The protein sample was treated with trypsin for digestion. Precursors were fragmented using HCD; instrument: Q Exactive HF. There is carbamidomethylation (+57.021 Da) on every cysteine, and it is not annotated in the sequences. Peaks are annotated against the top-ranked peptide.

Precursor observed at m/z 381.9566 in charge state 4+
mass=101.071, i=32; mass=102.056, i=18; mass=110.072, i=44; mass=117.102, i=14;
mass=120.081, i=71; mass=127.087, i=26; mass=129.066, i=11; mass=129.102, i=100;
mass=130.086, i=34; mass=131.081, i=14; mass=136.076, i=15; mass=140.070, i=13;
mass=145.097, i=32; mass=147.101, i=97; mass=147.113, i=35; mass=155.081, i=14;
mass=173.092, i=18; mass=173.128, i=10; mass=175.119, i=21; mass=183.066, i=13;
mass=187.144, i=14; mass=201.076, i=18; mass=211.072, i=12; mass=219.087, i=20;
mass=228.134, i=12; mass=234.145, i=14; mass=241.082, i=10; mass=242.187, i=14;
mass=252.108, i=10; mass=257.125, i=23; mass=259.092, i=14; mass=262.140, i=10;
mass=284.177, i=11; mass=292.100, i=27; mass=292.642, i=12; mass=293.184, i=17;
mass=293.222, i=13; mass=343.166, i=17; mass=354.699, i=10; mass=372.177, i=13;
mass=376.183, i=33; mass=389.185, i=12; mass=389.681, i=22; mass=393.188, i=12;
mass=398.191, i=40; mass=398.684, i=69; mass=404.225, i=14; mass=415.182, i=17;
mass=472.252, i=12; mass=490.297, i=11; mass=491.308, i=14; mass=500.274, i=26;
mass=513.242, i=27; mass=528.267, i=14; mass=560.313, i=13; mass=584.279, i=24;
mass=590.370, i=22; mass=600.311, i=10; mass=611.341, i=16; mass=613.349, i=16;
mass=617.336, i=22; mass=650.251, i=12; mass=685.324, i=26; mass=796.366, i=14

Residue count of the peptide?
13 residues.

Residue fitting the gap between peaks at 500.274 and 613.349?
A residue mass of 113.084, that of leucine or isoleucine (L/I), matches the observed gap of 113.075.

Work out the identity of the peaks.
imm. Q = 101.071; imm. E = 102.056; imm. H = 110.072; y1-18 = 129.102; y1-17 = 130.086; y1 = 147.113; b2 = 242.187; y4^2+ = 257.125; y2 = 262.140; y5^2+ = 292.642; y6^2+ = 343.166; int(EEL) = 372.177; y3 = 376.183; y7-18^2+ = 398.191; y7-17^2+ = 398.684; b4 = 500.274; y4 = 513.242; y5 = 584.279; b5 = 613.349; y6 = 685.324; y7-17 = 796.366

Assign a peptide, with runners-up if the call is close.
LKEELVQTAHNDK - confident, 99%